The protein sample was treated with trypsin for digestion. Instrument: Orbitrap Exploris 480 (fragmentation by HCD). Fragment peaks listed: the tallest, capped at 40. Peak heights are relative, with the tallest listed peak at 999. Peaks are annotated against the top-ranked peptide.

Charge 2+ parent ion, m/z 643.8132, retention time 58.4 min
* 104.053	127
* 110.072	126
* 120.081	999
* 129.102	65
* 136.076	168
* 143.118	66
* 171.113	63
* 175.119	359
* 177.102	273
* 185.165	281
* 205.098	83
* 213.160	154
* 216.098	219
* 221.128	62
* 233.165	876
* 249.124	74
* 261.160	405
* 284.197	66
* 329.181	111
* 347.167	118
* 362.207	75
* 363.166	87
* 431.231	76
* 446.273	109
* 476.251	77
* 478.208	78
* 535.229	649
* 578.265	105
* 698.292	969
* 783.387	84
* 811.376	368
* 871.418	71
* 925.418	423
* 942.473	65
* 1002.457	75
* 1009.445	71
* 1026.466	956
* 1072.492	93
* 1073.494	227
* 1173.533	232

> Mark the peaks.
y1 at 175.119; y3 at 347.167; y4 at 478.208; y5 at 535.229; y6 at 698.292; y7 at 811.376; y8 at 925.418; y9 at 1026.466; y10 at 1173.533; b2 at 261.160; b3 at 362.207; b4 at 476.251; y9-NH3 at 1009.445; y10-H2O 2+ at 578.265; a2 at 233.165; int(TN) at 216.098; int(FT-CO) at 221.128; int(FT) at 249.124; int(TNL) at 329.181; int(FTN) at 363.166; imm. M at 104.053; imm. F at 120.081; imm. Y at 136.076

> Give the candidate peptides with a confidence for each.
IFTNLYGMGDR (confidence 99%)

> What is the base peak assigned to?
The ion at m/z 120.081 is imm. F, corresponding to the immonium ion of phenylalanine.

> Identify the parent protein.
NADH-quinone oxidoreductase chain 1 (nqo1, P29913), residues 8 to 18.

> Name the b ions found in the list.
b2, b3 and b4.